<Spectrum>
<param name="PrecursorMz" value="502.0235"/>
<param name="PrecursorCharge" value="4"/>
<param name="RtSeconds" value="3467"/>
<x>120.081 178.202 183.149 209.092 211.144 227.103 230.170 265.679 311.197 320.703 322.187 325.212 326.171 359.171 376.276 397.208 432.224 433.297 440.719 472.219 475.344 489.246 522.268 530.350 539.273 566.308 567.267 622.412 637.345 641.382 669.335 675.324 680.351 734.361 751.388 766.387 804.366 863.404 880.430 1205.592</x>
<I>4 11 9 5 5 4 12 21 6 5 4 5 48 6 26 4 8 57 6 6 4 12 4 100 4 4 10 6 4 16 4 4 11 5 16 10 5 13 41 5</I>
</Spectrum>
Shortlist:
#1 NPFAHLAEPLDAAQPGK[TMT6plex] 0.99
Modified residues: a TMT 6/10/11-plex tag on K17; Formula: C88[13C]4H142N23[15N]O26; Mass error: +0.9 ppm; Share of listed intensity explained: 85%; Observed mass: 2004.065 Da; Order not fixed by the main ion series: N1-F3, A4-H5, L10-D11, A12-Q14
Annotation: 120.081 is immonium F, 183.149 is PL-CO internal, 209.092 is EP-H2O internal, 211.144 is PL internal, 227.103 is EP internal, 230.170 is cleaved tag, 265.679 is y3 2+, 322.187 is AHL internal, 326.171 is PLD internal, 359.171 is b3, 376.276 is y1, 397.208 is PLDA internal, 433.297 is y2, 440.719 is b8 2+, 489.246 is b9 2+, 530.350 is y3, 539.273 is a5, 566.308 is PFAHL internal, 567.267 is b5, 637.345 is PFAHLA internal, 641.382 is y4-NH3, 680.351 is b6, 734.361 is b7-NH3, 751.388 is b7, 863.404 is b8-NH3, 880.430 is b8, 1205.592 is b11

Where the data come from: Sample from Mus musculus. Recorded for this sample: run type: fraction series; material: liver; genotype: Hlcs floxed; time: 24 h fasted; tmt mix: eGFP-injected control and iCre-injected Hlcs liver knockout; fraction: 14. Proteins were proteolysed with trypsin. The spectra come from Orbitrap Fusion Lumos, and fragmentation was by HCD.